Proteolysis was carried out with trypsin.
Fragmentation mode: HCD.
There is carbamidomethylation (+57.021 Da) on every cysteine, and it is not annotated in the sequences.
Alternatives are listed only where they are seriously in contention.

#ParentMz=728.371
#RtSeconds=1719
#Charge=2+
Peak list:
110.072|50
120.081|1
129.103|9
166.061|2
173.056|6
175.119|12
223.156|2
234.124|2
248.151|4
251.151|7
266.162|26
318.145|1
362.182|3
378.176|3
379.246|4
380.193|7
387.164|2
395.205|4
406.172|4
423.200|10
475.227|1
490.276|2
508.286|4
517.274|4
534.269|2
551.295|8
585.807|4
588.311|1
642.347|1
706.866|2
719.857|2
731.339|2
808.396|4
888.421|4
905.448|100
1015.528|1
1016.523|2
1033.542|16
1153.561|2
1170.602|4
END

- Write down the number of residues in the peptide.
  It has 12 residues.

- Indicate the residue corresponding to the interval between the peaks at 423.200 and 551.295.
  For a gap of 128.095, the match is lysine (K), with residue mass 128.095.

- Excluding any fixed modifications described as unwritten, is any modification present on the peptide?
  Yes, modified as follows: carbamylation on the N-terminus.

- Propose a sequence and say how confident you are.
  * (carb)-EIHKPGYLANDR | confident, 99%

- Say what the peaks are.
    110.072 imm H
  173.056 b1
  175.119 y1
  223.156 int. IH-CO
  251.151 int. IH
  266.162 int. HK
  318.145 int. PGY
  379.246 int. IHK
  387.164 y3-NH3
  395.205 a3
  423.200 b3
  475.227 y4
  517.274 y9^2
  534.269 b4-NH3
  551.295 b4
  585.807 y10^2
  588.311 y5
  642.347 y11^2
  719.857 p-NH3^2
  808.396 y7
  888.421 y8-NH3
  905.448 y8
  1015.528 y9-H2O
  1016.523 y9-NH3
  1033.542 y9
  1170.602 y10

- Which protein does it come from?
  Radixin (RDX, P35241), residues 140 to 151.